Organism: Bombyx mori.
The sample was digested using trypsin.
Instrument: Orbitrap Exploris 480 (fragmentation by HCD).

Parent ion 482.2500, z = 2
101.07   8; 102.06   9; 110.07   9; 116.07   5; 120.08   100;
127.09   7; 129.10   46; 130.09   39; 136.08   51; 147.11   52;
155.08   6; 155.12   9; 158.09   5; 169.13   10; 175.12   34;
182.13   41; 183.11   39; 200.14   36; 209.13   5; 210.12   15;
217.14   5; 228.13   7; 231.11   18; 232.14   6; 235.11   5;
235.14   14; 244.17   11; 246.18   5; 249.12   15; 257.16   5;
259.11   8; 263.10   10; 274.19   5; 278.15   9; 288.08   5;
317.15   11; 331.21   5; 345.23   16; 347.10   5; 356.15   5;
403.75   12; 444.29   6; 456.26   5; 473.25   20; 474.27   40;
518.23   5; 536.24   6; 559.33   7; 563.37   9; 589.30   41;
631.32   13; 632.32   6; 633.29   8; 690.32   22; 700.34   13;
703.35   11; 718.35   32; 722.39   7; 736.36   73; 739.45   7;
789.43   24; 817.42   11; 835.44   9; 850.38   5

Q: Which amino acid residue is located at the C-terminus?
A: Arginine, written R.

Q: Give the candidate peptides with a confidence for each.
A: QVFDEAVR
Match probability: 99%

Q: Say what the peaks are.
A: {"y1": 175.12, "y2": 274.19, "y3": 345.23, "y4": 474.27, "y5": 589.30, "y6": 736.36, "y7": 835.44, "b2": 228.13, "b6": 690.32, "y1-NH3": 158.09, "y2-NH3": 257.16, "y4-H2O": 456.26, "y6-H2O": 718.35, "y7-H2O": 817.42, "b2-H2O": 210.12, "a1": 101.07, "a2": 200.14, "parent-H2O²⁺": 473.25, "int. FD-CO": 235.11, "int. FD": 263.10, "immonium E": 102.06, "immonium F": 120.08}

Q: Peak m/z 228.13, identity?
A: The identity of the m/z 228.13 peak is b2: the first 2 residues (QV), charge 1+.

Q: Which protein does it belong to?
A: Ras-related C3 botulinum toxin substrate 1 (A0A8R2ANW5), residues 170 to 177.

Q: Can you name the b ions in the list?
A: b2 and b6.

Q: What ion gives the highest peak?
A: m/z 120.08 is identified as immonium F, representing the immonium ion of phenylalanine.